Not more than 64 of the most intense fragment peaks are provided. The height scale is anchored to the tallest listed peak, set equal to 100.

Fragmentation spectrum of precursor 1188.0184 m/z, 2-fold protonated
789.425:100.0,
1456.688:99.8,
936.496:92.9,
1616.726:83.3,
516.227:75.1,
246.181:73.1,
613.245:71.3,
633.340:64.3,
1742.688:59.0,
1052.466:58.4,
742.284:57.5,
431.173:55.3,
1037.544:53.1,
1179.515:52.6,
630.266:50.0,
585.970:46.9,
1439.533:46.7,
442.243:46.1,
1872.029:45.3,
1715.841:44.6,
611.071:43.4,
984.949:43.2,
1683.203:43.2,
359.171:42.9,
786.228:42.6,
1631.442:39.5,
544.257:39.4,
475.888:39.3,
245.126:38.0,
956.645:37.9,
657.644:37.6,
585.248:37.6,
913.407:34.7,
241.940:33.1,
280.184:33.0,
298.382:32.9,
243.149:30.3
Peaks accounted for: 246.181 is y2 +VK, 633.340 is y5 +C[Carbamidomethyl]NI, 789.425 is y7 +GV, 936.496 is y8 +F, 1037.544 is y9 +T, 1456.688 is y13, 1616.726 is y14 +C[Carbamidomethyl], 1052.466 is y18(2+), 516.227 is b4, 630.266 is b5 +N, 1439.533 is b12, 1742.688 is b15 +FGV, 613.245 is b5-17, 742.284 is b6-17, 1179.515 is p-17(2+), 245.126 is internal PF, 359.171 is internal PFN, 431.173 is internal GVC[Carbamidomethyl]N
Candidates, best first:
1. C[Pyro-carbamidomethyl]KPFNEC[Carbamidomethyl]GTC[Carbamidomethyl]TTFGVC[Carbamidomethyl]NIVK (likely)
Observed mass: 2374.022 Da

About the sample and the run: This one is from Sparus aurata. Label-free shotgun proteomics of gilthead seabream liver to characterise the hepatic stress response. Three separate trials (overcrowding, repeated net handling with air exposure, and hypoxia) each compared a control group with a challenged group in triplicate tanks, with two fish sampled per tank. Experimental condition: material: liver; trial: net handling; time: 45 days. Digestion of the proteins employed trypsin. Data were collected on Q Exactive.